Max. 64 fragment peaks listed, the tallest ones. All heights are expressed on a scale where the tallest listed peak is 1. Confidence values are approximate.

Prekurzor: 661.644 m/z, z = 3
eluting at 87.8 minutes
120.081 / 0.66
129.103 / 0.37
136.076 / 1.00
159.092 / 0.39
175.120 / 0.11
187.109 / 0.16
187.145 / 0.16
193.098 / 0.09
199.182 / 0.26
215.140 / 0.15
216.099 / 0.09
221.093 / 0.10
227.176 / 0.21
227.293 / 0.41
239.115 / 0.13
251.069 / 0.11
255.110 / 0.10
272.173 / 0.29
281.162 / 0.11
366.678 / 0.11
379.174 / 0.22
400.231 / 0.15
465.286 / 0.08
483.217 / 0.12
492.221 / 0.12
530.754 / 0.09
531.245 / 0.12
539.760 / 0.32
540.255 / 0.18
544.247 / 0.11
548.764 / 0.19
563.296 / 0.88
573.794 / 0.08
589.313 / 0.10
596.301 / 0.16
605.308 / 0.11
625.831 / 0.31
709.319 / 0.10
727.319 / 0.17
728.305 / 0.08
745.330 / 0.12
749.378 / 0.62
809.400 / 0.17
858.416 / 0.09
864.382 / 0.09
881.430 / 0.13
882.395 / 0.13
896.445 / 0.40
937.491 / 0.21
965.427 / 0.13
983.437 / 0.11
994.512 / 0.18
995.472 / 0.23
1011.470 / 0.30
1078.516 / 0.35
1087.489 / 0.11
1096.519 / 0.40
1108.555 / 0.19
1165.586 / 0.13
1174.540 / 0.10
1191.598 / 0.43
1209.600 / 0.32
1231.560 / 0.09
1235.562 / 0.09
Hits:
1. PGHSPLYGYDFWYQPR | 99%
Modified residues: none
Molecular formula: C96H123N23O24
Bond coverage: 11 of 15
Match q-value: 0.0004
Residues the ladder does not order: P1-S4, P5-L6
Peaks accounted for:
175.120	y1 +R
272.173	y2 +P
400.231	y3 +Q
563.296	y4 +Y
749.378	y5 +W
896.445	y6 +F
1011.470	y7 +D
1174.540	y8 +Y
1231.560	y9 +G
379.174	b4
589.313	b6 +PL
809.400	b8 +YG
1087.489	b10 +YD
544.247	b10²⁺
366.678	y5-NH3²⁺
193.098	int(YG-CO)
221.093	int(YG)
709.319	int(PLYGYD)
120.081	Imm-F
136.076	Imm-Y
159.092	Imm-W

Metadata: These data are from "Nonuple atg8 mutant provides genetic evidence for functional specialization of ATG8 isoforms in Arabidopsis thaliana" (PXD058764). The biological material was derived from Arabidopsis thaliana. Experimental condition: strain: Col-0; material: seedlings, 7-day-old; extract: streptavidin pull-down of biotinylated proteins, on-bead trypsin digest. The proteins were cleaved with trypsin. Data were collected with HCD fragmentation on Orbitrap Exploris 480.